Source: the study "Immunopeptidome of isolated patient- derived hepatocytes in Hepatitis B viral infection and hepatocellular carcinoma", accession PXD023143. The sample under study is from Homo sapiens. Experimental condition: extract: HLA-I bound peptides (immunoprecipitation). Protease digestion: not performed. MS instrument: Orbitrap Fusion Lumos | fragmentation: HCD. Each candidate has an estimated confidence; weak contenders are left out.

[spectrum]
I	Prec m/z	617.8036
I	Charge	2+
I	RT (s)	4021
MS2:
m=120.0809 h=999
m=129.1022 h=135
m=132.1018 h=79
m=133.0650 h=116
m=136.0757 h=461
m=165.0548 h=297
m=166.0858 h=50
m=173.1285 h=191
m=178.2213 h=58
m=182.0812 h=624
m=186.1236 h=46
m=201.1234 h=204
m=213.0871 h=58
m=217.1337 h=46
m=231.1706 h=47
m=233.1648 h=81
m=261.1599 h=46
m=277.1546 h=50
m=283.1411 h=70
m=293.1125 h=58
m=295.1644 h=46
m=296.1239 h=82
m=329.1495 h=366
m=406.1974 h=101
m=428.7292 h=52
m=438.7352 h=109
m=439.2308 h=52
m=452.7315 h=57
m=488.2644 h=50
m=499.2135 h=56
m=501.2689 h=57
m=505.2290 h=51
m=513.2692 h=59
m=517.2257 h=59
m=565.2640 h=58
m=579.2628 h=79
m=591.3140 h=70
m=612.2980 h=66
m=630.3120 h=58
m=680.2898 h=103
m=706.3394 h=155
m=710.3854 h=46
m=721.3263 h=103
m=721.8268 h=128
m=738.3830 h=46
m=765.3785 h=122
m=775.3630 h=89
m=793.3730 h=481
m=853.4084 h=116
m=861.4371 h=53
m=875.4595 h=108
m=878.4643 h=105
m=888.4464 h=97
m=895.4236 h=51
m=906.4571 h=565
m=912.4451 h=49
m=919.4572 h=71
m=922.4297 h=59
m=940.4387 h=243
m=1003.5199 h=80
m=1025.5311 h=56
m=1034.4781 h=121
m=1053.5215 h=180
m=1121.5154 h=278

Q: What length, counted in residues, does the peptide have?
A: A total of 10 residues.

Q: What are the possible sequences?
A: {"ISDGKEYLFY": "99%"}

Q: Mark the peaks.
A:
182.0812 y1
329.1495 y2
919.4572 y7
1034.4781 y8
1121.5154 y9
201.1234 b2
501.2689 b5
630.3120 b6
793.3730 b7
906.4571 b8
1053.5215 b9
612.2980 b6-H2O
775.3630 b7-H2O
888.4464 b8-H2O
173.1285 a2
765.3785 a7
878.4643 a8
1025.5311 a9
186.1236 int(GK)
233.1648 int(LF-CO)
261.1599 int(LF)
277.1546 int(YL)
293.1125 int(EY)
406.1974 int(EYL)
120.0809 imm. F
136.0757 imm. Y